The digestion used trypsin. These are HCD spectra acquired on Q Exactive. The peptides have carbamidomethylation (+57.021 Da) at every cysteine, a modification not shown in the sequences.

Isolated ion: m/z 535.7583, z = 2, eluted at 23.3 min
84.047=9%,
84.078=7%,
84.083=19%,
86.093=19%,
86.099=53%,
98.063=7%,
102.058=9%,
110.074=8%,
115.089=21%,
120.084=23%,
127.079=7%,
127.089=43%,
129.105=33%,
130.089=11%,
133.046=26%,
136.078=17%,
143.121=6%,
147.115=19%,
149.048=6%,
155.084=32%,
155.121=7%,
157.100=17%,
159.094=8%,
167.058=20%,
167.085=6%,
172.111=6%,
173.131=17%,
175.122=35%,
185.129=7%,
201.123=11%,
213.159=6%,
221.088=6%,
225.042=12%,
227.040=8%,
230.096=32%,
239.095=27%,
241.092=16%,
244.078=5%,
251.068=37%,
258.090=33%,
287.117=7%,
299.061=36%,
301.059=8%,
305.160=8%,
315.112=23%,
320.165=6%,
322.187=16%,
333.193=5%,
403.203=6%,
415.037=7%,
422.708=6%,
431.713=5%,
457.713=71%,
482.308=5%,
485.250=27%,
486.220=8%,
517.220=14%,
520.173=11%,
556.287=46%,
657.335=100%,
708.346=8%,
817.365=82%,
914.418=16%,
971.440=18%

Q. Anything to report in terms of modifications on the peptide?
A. The answer is no.

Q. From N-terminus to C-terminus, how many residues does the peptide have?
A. It has 9 residues.

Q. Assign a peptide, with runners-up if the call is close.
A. VGPCTAYFR
Estimated probability: 0.99
Next best: none close

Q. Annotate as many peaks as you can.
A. 657.335 = y5+, 817.365 = y6+, 457.713 = y7++, 556.287 = y4+, 485.250 = y3+, 315.112 = internal GPC, 971.440 = y8+, 322.187 = y2+, 914.418 = y7+, 486.220 = y8++, 305.160 = y2-NH3+, 320.165 = y5-H2O++

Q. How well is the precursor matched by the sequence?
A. theoretical_mz=535.7580; error=+0.5 ppm.

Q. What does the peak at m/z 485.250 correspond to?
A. The ion y3+ accounts for m/z 485.250: the last 3 residues (YFR), charge 1+.

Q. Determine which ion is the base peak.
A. The peak at m/z 657.335 belongs to y5+, i.e. the last 5 residues (TAYFR), charge 1+.